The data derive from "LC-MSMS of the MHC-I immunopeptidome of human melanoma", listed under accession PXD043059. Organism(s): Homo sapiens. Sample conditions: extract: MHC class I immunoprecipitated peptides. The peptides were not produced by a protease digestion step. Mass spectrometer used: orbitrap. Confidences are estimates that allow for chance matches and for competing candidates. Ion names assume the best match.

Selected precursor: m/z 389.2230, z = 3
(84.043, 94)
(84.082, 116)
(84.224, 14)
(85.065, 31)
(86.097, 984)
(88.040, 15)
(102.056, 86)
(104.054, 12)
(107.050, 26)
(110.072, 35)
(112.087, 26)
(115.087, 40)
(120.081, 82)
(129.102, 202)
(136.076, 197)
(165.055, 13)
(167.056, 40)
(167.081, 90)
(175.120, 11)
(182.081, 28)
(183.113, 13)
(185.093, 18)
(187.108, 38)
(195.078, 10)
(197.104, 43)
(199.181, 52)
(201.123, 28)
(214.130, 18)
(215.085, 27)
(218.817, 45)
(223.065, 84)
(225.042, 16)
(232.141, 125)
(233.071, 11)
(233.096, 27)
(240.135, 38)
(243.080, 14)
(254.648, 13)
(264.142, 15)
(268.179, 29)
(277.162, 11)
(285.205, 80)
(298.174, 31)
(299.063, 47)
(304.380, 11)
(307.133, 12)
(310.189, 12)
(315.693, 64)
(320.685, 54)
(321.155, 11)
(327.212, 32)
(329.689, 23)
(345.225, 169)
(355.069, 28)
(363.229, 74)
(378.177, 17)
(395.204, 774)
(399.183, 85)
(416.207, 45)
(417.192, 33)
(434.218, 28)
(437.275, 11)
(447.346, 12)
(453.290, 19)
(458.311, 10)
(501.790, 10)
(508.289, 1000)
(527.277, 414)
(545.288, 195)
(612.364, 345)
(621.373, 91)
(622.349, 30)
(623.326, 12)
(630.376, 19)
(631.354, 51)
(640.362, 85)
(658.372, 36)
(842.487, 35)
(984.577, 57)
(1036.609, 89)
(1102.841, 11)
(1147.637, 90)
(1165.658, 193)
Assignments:
84.08	imm. K-17
86.10	imm. L/I
102.06	a1
104.05	imm. M
112.09	imm. R-17
136.08	imm. Y
182.08	y1
214.13	internal GR
233.10	a2
243.08	b2-18
254.65	y4^2
264.14	b4-18^2
285.21	internal RK
320.69	b5-18^2
321.16	y2-17
327.21	internal IGR
329.69	b5^2
378.18	y3-17
395.20	y3
399.18	b3-18
417.19	b3
453.29	y7^2
508.29	y4
527.28	b4-18
545.29	b4
621.37	y5
630.38	a5
640.36	b5-18
658.37	b5
984.58	b8
1036.61	y8
1165.66	prec
Top candidate: EMRKIIGRY, 99%
PTMs: none
Mass error: +2.9 ppm
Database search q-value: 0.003
Order taken from the database: G7-R8